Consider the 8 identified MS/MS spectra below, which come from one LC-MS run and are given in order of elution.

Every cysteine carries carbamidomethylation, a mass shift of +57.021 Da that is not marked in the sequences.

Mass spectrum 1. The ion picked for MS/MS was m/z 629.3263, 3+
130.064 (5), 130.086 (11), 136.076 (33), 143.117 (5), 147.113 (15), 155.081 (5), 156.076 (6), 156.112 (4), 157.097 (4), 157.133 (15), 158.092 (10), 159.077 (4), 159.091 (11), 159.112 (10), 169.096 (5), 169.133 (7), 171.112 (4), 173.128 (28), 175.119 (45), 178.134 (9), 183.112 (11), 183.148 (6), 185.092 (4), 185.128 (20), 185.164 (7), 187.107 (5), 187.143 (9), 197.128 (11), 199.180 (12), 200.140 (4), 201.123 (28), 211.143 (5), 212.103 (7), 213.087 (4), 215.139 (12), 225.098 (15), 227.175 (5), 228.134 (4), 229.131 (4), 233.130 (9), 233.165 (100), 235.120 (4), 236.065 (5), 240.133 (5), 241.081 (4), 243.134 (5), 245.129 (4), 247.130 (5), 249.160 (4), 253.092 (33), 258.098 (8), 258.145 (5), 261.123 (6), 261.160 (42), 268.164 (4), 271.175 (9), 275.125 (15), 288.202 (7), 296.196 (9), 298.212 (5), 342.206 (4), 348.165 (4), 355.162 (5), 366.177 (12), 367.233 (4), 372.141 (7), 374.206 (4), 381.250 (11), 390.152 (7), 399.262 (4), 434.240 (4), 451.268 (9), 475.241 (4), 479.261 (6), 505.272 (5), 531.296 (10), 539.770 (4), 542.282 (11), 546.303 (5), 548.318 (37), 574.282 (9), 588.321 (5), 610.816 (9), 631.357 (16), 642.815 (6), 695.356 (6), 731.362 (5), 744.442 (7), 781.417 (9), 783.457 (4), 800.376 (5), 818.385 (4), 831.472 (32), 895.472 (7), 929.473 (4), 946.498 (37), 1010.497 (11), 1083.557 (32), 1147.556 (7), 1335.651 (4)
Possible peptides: {"LFLLDHHDSIM(+15.99)PYLR": "98%"}
Ions assigned: 136.076 imm(Y), 158.092 y1-NH3, 175.119 y1, 233.165 a2, 261.160 b2, 271.175 y2-NH3, 288.202 y2, 366.177 LDH internal, 374.206 PYL internal, 390.152 DHH internal, 434.240 y3-NH3, 451.268 y3, 479.261 LLDH internal, 531.296 y4-NH3, 539.770 b9++, 542.282 y9-CH4SO++, 548.318 y4, 574.282 y9++, 610.816 y10-CH4SO++, 631.357 y5-CH4SO, 642.815 y10++, 695.356 y5, 744.442 y6-CH4SO, 831.472 y7-CH4SO, 895.472 y7, 946.498 y8-CH4SO, 1010.497 y8, 1083.557 y9-CH4SO, 1147.556 y9, 1335.651 y11-CH4SO

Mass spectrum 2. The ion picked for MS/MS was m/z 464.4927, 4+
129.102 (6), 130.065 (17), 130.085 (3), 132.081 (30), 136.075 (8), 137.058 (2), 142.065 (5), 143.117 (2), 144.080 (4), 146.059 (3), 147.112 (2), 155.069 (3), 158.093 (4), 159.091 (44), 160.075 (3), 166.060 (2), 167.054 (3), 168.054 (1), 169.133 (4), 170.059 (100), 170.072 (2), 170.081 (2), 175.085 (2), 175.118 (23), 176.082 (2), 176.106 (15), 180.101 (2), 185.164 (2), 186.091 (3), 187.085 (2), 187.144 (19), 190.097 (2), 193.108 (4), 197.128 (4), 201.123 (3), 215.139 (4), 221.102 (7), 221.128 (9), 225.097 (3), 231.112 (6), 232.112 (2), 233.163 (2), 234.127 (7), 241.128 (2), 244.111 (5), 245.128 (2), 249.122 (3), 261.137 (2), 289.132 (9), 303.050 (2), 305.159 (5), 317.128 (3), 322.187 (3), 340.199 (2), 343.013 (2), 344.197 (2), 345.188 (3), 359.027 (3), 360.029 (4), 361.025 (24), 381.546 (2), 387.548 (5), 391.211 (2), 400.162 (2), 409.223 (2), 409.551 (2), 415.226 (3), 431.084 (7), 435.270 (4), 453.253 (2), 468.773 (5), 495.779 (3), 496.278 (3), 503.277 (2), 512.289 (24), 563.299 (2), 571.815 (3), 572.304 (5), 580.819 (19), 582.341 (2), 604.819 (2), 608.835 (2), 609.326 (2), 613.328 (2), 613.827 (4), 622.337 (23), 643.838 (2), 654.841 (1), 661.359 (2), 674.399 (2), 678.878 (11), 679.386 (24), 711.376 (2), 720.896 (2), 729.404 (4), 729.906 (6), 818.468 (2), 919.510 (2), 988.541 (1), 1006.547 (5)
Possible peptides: {"WFTLM(+15.99)HSTRPFIFR": "99%"}
Ions assigned: 158.093 y1-NH3, 159.091 imm(W), 175.118 y1, 305.159 y2-NH3, 322.187 y2, 340.199 y5++, 345.188 STR internal, 387.548 y9+++, 435.270 y3, 468.773 y7++, 512.289 y8++, 571.815 y9-H2O++, 572.304 y9-NH3++, 580.819 y9++, 582.341 y4, 679.386 y5, 818.468 y6-NH3, 919.510 y7-NH3, 1006.547 y8-NH3

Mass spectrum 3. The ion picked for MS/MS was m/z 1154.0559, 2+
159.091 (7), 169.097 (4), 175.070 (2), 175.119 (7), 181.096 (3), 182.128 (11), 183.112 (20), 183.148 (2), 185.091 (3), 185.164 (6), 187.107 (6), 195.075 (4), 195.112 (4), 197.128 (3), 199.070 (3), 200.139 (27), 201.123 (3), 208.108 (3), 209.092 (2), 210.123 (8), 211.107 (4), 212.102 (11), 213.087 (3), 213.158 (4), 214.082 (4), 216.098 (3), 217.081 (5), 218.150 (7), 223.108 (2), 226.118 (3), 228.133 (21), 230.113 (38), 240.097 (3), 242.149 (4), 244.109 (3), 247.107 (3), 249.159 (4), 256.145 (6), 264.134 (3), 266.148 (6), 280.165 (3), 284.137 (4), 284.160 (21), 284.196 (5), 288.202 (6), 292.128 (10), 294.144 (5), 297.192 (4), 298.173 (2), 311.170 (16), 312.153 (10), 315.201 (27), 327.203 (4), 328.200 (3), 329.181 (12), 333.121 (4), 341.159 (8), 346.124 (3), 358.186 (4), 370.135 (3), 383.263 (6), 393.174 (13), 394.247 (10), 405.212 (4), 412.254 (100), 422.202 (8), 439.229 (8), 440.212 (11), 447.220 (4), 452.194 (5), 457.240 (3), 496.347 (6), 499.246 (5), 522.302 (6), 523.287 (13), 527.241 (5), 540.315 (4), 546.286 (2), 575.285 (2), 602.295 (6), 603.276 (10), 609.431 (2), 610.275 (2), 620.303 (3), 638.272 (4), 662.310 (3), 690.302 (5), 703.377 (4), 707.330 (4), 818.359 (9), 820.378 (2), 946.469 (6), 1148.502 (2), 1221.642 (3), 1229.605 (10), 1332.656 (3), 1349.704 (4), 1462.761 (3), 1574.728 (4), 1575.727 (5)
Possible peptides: {"QVTQYISEEPWGWYQPPAK": "99%"}
Ions assigned: 159.091 imm(W), 169.097 PA internal, 195.112 PP internal, 199.070 SE-H2O internal, 200.139 a2, 201.123 y2-NH3, 210.123 b2-H2O, 211.107 b2-NH3, 212.102 TQ-H2O internal, 217.081 SE internal, 218.150 y2, 226.118 QP internal, 228.133 b2, 230.113 TQ internal, 244.109 WG internal, 256.145 PW-CO internal, 264.134 QY-CO internal, 266.148 PPA internal, 284.137 PW internal, 292.128 QY internal, 297.192 y3-H2O, 298.173 y3-NH3, 311.170 b3-H2O, 312.153 b3-NH3, 315.201 y3, 329.181 b3, 341.159 PWG internal, 346.124 SEE internal, 393.174 TQY internal, 394.247 y4-H2O, 405.212 QYI internal, 412.254 y4, 439.229 b4-H2O, 440.212 b4-NH3, 457.240 b4, 523.287 y5-NH3, 527.241 PWGW internal, 540.315 y5, 602.295 b5-H2O, 603.276 b5-NH3, 620.303 b5, 690.302 PWGWY internal, 703.377 y6, 818.359 PWGWYQ internal, 946.469 y8, 1229.605 y10, 1574.728 y13, 1575.727 y13 13C

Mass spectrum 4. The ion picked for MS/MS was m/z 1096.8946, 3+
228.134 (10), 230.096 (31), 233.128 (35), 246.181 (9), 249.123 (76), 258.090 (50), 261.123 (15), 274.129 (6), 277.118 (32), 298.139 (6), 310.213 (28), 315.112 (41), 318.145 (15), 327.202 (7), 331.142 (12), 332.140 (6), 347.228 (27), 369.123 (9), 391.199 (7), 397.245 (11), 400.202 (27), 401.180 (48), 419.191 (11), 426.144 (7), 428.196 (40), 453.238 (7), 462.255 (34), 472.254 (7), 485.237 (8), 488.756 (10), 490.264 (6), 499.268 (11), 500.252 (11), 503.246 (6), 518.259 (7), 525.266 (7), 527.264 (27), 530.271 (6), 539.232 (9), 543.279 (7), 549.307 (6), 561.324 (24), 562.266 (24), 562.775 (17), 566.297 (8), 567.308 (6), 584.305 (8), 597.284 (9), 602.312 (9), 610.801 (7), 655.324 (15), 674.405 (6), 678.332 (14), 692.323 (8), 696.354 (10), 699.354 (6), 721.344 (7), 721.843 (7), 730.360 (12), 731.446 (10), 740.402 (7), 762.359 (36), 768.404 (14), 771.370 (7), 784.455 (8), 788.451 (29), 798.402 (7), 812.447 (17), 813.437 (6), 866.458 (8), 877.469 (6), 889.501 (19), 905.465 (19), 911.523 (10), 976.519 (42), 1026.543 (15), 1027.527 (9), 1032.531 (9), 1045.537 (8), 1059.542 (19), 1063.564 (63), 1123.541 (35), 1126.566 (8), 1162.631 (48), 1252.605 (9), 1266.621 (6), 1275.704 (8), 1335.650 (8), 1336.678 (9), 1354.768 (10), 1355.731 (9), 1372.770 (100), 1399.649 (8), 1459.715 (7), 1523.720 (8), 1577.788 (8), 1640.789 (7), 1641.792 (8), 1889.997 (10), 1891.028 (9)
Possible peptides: {"FEPCGLVQLHAM(+15.99)PYGTVPIVSSTGGLVDTVK": "99%"}
Ions assigned: 228.134 GGL internal, 246.181 y2, 249.123 a2, 277.118 b2, 310.213 VPI internal, 315.112 PCG internal, 318.145 PYG internal, 327.202 GGLV internal, 331.142 CGL internal, 347.228 y3, 397.245 PIVS internal, 419.191 PYGT internal, 428.196 PCGL internal, 462.255 y4, 518.259 PYGTV internal, 527.264 PCGLV internal, 561.324 y5, 655.324 PCGLVQ internal, 674.405 y6, 788.451 y8, 889.501 y9, 976.519 y10, 1063.564 y11, 1162.631 y12, 1252.605 b11, 1275.704 y13, 1335.650 b12-CH4SO, 1354.768 y14-H2O, 1355.731 y14-NH3, 1372.770 y14, 1399.649 b12

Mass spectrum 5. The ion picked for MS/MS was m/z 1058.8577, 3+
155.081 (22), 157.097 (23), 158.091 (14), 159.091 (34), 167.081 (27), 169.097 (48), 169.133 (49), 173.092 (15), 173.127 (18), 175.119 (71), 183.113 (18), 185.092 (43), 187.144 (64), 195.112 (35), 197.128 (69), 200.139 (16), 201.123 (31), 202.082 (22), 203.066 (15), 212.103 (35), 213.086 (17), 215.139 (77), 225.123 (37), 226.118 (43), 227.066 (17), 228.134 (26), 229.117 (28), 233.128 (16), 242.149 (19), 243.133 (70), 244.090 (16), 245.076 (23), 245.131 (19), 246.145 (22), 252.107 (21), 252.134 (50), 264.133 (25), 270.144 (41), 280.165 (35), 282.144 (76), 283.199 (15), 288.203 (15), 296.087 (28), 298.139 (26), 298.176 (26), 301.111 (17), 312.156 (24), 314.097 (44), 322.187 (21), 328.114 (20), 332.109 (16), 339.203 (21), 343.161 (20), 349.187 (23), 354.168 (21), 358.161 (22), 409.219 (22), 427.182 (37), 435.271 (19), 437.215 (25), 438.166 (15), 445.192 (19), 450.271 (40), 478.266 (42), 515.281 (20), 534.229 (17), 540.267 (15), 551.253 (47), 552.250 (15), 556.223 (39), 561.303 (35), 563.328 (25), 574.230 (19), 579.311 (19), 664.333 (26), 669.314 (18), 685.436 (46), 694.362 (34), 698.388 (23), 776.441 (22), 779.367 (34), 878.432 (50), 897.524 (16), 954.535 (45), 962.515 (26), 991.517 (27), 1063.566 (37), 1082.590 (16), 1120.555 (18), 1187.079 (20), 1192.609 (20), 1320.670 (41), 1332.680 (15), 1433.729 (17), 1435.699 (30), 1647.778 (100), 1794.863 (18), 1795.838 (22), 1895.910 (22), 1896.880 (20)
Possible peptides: {"DLEDVIITPSPVTFPDDQETWNVQLFR": "99%"}
Ions assigned: 158.091 y1-NH3, 159.091 imm(W), 175.119 y1, 201.123 a2, 229.117 b2, 322.187 y2, 358.161 b3, 435.271 y3, 563.328 y4, 776.441 y6, 962.515 y7, 1063.566 y8, 1192.609 y9, 1320.670 y10, 1435.699 y11, 1647.778 y13, 1794.863 y14, 1895.910 y15

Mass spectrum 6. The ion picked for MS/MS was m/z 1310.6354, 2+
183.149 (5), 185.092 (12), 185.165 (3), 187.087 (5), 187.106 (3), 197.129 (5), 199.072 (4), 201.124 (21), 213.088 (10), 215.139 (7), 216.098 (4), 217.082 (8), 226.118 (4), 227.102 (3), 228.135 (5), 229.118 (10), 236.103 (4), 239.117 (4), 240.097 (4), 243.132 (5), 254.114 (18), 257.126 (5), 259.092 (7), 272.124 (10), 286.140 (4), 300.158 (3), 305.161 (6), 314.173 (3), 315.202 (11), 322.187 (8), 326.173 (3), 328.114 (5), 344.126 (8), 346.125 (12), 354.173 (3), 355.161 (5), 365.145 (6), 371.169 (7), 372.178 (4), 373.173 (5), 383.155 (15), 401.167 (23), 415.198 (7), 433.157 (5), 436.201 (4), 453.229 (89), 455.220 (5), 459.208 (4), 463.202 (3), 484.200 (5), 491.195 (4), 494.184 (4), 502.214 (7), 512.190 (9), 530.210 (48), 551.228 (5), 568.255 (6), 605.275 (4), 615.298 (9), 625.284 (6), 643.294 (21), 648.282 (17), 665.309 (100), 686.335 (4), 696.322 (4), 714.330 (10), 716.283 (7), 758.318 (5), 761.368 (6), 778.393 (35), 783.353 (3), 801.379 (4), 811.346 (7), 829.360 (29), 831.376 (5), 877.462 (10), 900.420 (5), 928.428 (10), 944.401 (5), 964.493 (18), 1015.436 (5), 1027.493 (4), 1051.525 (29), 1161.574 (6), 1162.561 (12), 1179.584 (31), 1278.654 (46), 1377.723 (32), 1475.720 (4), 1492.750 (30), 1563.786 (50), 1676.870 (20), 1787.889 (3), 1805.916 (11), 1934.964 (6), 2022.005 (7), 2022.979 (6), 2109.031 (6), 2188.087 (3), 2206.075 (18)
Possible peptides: {"DIWPSSEEIADVVQSSVLPDMFR": "99%"}
Ions assigned: 185.092 PS internal, 187.106 SV internal, 199.072 SE-H2O internal, 201.124 a2, 213.088 PD internal, 215.139 EI-CO internal, 216.098 QS internal, 217.082 SE internal, 228.135 VQ internal, 229.118 b2, 243.132 EI internal, 254.114 PSS-H2O internal, 259.092 EE internal, 272.124 PSS internal, 286.140 ADV internal, 300.158 IAD internal, 305.161 y2-NH3, 314.173 EIA internal, 322.187 y2, 326.173 LPD internal, 328.114 SEE-H2O internal, 344.126 PDM internal, 346.125 SEE internal, 371.169 WPS internal, 372.178 EEI internal, 401.167 PSSE internal, 415.198 b3, 433.157 SSEE internal, 436.201 y3-NH3, 453.229 y3, 459.208 SEEI internal, 491.195 PDMF internal, 530.210 PSSEE internal, 551.228 y4-NH3, 568.255 y4, 643.294 PSSEEI internal, 648.282 y5-NH3, 665.309 y5, 761.368 y6-NH3, 778.393 y6, 877.462 y7, 944.401 b8, 964.493 y8, 1051.525 y9, 1161.574 y10-H2O, 1162.561 y10-NH3, 1179.584 y10, 1278.654 y11, 1377.723 y12, 1475.720 y13-NH3, 1492.750 y13, 1563.786 y14, 1676.870 y15, 1787.889 y16-H2O, 1805.916 y16, 1934.964 y17, 2022.005 y18, 2109.031 y19, 2206.075 y20

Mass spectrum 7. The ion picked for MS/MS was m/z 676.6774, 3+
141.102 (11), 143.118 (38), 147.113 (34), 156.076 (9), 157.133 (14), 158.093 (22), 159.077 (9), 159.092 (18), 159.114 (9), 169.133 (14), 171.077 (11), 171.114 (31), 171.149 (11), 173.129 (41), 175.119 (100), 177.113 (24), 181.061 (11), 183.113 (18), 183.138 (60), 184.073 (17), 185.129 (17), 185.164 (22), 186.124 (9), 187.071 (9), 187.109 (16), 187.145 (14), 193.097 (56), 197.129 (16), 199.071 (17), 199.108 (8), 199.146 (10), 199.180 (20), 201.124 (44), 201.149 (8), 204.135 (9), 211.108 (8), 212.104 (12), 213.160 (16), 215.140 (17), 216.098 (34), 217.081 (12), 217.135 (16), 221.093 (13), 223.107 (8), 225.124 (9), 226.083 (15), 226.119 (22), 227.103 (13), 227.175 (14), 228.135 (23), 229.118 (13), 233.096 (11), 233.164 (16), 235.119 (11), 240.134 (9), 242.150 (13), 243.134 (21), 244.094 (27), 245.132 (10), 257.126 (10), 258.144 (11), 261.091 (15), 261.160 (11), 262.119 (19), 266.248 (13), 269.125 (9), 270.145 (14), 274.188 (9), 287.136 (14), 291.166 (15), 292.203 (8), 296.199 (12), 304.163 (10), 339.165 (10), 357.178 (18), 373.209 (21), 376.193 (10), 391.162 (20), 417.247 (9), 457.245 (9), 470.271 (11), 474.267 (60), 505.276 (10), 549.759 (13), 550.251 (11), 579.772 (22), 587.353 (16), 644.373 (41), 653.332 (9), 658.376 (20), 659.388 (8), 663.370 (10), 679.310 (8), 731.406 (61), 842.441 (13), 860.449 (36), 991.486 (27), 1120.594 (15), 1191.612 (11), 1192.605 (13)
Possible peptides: {"GYFNELISLMESGLGLER": "99%"}
Ions assigned: 158.093 y1-NH3, 175.119 y1, 193.097 a2, 221.093 b2, 228.135 GLG internal, 240.134 SGL-H2O internal, 258.144 SGL internal, 287.136 y2-NH3, 304.163 y2, 339.165 NEL-H2O internal, 357.178 NEL internal, 391.162 FNE internal, 417.247 y3, 457.245 y4-NH3, 474.267 y4, 587.353 y5, 644.373 y6, 731.406 y7, 842.441 y8-H2O, 860.449 y8, 991.486 y9, 1191.612 y11

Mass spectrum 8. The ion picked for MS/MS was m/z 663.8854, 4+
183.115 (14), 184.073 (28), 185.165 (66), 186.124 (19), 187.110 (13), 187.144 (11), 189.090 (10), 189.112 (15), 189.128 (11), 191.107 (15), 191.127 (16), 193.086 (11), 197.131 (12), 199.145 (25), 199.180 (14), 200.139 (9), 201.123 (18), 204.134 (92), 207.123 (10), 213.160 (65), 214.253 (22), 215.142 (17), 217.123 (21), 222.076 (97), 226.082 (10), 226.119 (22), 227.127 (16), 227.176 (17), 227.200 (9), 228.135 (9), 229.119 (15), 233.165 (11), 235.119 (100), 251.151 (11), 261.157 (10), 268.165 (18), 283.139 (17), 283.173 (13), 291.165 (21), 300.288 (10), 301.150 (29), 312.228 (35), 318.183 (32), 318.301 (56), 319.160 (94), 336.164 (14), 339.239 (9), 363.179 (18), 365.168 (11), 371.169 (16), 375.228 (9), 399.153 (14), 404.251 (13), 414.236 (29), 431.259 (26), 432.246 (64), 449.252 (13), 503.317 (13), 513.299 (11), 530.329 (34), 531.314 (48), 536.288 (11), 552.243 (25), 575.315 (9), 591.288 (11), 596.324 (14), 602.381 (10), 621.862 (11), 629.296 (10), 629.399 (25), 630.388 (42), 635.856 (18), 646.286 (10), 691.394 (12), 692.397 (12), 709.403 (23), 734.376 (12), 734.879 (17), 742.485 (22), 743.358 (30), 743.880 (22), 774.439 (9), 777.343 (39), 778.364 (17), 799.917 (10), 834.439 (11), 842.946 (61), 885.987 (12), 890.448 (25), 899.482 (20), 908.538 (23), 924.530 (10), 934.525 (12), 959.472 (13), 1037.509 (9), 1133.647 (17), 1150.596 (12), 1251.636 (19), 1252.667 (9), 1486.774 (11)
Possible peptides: {"AKPHTIFLPQHIDADLILVVLNGK": "99%"}
Ions assigned: 183.115 b2-NH3, 186.124 y2-H2O, 187.110 y2-NH3, 200.139 b2, 204.134 y2, 301.150 y3-NH3, 312.228 LVV internal, 318.183 y3, 336.164 PHT internal, 363.179 PQH internal, 414.236 y4-NH3, 431.259 y4, 449.252 PHTI internal, 513.299 y5-NH3, 530.329 y5, 591.288 PQHID internal, 596.324 PHTIF internal, 629.399 y6, 635.856 b11++, 692.397 b12++, 709.403 PHTIFL internal, 742.485 y7, 834.439 b15-NH3++, 842.946 b15++, 899.482 b16++, 908.538 b8, 1133.647 b10

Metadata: Protein cleavage by trypsin. Method used for fragmentation: HCD.